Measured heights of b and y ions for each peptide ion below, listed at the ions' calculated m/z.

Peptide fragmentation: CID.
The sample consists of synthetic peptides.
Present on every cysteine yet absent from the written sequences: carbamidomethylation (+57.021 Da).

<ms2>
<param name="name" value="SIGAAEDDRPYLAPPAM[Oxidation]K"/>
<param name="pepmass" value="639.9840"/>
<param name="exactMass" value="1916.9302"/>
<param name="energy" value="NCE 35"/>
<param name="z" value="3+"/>
<x>183.096 201.123 258.145 280.149 294.148 315.668 329.182 365.185 372.210 400.219 453.741 458.212 462.238 502.268 529.262 559.291 580.318 588.270 630.328 637.832 644.812 680.331 695.345 743.412 759.867 777.383 795.385 830.904 859.414 886.420 906.475 915.417 1003.528 1012.469 1159.629 1175.533 1274.656 1288.617 1359.654</x>
<i>2 34 17 21 2 7 24 5 7 15 4 10 12 28 8 133 53 39 108 1 6 90 55 19 178 7 230 55 999 7 5 9 9 1 9 6 1 2 3</i>
<ann>"y3^2+" "b2" "b3" "y5^2+" "y2" "y6^2+" "b4" "y3" "y7^2+" "b5" "y8^2+" "b9^2+" "y4" "y9^2+" "b6" "y5" "y10^2+" "b11^2+" "y6" "y11^2+" "b12^2+" "b13^2+" "y12^2+" "y7" "y13^2+" "b15^2+" "y14^2+" "y15^2+" "y16^2+" "b17^2+" "y8" "b9" "y9" "b10" "y10" "b11" "y11" "b12" "b13"</ann>
</ms2>

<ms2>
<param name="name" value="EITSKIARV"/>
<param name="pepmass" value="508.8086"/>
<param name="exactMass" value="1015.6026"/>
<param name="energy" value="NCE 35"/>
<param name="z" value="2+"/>
<x>243.134 274.187 280.158 293.705 336.700 337.221 344.182 345.224 372.219 387.745 431.214 444.287 450.269 458.309 559.309 586.404 672.393 673.436 743.430 774.483 887.567 899.531</x>
<i>71 29 6 13 28 42 77 102 9 486 52 100 923 999 37 166 35 182 17 205 4 46</i>
<ann>"b2" "y2" "b5^2+" "y5^2+" "b6^2+" "y6^2+" "b3" "y3" "b7^2+" "y7^2+" "b4" "y8^2+" "b8^2+" "y4" "b5" "y5" "b6" "y6" "b7" "y7" "y8" "b8"</ann>
</ms2>

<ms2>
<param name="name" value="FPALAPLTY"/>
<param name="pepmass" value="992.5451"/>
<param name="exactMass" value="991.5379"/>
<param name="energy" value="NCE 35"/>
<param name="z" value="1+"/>
<x>283.129 316.166 396.213 429.250 493.266 500.287 564.303 597.340 677.387 710.424 748.424 811.471 845.477</x>
<i>42 53 16 87 968 999 285 62 55 358 18 410 58</i>
<ann>"y2" "b3" "y3" "b4" "y4" "b5" "y5" "b6" "y6" "b7" "y7" "b8" "y8"</ann>
</ms2>

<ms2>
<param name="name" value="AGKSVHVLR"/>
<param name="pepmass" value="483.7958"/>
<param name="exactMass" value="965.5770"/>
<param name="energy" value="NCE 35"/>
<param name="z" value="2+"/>
<x>175.119 222.134 257.161 262.669 288.203 312.203 340.198 344.193 355.719 387.271 419.767 443.261 448.277 524.330 580.320 623.399 679.389 710.431 792.473 838.526 895.547</x>
<i>177 9 107 55 200 22 16 185 92 247 603 219 400 687 124 445 117 999 129 23 4</i>
<ann>"y1" "b5^2+" "b3" "y4^2+" "y2" "y5^2+" "b7^2+" "b4" "y6^2+" "y3" "y7^2+" "b5" "y8^2+" "y4" "b6" "y5" "b7" "y6" "b8" "y7" "y8"</ann>
</ms2>

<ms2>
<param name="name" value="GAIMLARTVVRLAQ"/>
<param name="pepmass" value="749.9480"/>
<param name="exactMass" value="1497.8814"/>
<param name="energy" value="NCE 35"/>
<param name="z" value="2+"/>
<x>218.114 242.150 331.198 357.210 373.190 457.268 486.274 487.299 506.802 507.314 557.312 584.853 586.367 629.377 641.395 676.913 685.436 685.919 713.413 721.437 786.483 814.460 913.529 942.584 1012.597 1013.621 1126.705 1168.698 1257.746 1281.782 1352.819</x>
<i>13 100 32 25 109 147 88 201 68 75 64 663 184 156 314 885 999 999 214 93 340 74 235 276 243 133 91 12 21 26 189</i>
<ann>"y2" "b3" "y3" "b7^2+" "b4" "b9^2+" "b5" "y4" "b10^2+" "y9^2+" "b6" "b11^2+" "y5" "y11^2+" "b12^2+" "b13^2+" "y6" "y12^2+" "b7" "y13^2+" "y7" "b8" "b9" "y8" "b10" "y9" "y10" "b11" "y11" "b12" "b13"</ann>
</ms2>

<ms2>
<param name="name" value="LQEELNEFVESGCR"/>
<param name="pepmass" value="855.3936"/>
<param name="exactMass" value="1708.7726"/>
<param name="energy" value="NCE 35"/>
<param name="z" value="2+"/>
<x>242.150 335.150 371.193 392.171 427.695 479.203 492.216 500.235 549.238 608.246 613.319 707.314 727.362 734.822 798.852 983.425 1003.473 1097.468 1102.542 1210.552 1231.584 1318.616 1339.595 1375.638 1468.637 1535.668</x>
<i>20 47 50 167 3 617 16 100 12 999 108 485 213 173 53 325 181 687 285 277 256 69 208 6 447 56</i>
<ann>"b2" "y2" "b3" "y3" "y7^2+" "y4" "y8^2+" "b4" "y9^2+" "y5" "b5" "y6" "b6" "y12^2+" "y13^2+" "y8" "b8" "y9" "b9" "y10" "b10" "b11" "y11" "b12" "y12" "b13"</ann>
</ms2>

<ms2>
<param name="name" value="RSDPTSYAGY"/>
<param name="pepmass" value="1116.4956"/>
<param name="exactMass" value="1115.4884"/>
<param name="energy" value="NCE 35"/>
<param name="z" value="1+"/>
<x>359.167 456.220 473.203 557.268 560.235 644.300 661.283 758.336 807.363 873.362 878.400 935.422 960.395</x>
<i>999 2 5 13 4 35 6 93 43 14 61 131 7</i>
<ann>"b3" "b4" "y4" "b5" "y5" "b6" "y6" "y7" "b7" "y8" "b8" "b9" "y9"</ann>
</ms2>